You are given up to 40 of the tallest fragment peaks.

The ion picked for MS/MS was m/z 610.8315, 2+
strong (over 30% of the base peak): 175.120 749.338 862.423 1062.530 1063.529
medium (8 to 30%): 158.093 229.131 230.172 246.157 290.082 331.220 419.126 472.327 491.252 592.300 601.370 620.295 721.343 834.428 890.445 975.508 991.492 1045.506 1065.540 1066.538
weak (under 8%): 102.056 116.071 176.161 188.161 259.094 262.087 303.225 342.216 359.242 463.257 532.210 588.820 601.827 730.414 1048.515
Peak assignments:
749.338  b4
862.423  b5
175.120  y1
620.295  b3
230.172  tag ion
721.343  a4
472.327  y4
975.508  b6
419.126  int(C[Carbamidomethyl]EE)
890.445  y7
834.428  a5
229.131  y2-NH3
601.370  y5
158.093  y1-NH3
491.252  b2
592.300  a3
331.220  b1
246.157  y2
290.082  int(C[Carbamidomethyl]E)
730.414  y6
601.827  p-H2O++
303.225  a1
532.210  int(C[Carbamidomethyl]EEI)
359.242  y3
342.216  y3-NH3
262.087  int(C[Carbamidomethyl]E-CO)
102.056  E immonium
463.257  a2
259.094  int(EE)
Assignment: [TMT6plex]-TC[Carbamidomethyl]EEIIAR
Probability: 0.99
Elemental formula: C48[13C]4H90N13[15N]O17S
Calculated mass: 1219.6434 Da
Error: +4.2 ppm
Intensity explained: 73%
Bond coverage: 7 of 7
Species: Desulfitobacterium hafniense
Neutral mass: 1219.648 Da
Residues the ladder does not order: none

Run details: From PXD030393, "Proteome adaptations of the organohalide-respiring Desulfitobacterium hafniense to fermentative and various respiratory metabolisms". Origin (species): Desulfitobacterium hafniense DCB-2. Digestion: trypsin. MS instrument: Orbitrap Fusion Lumos | fragmentation: HCD.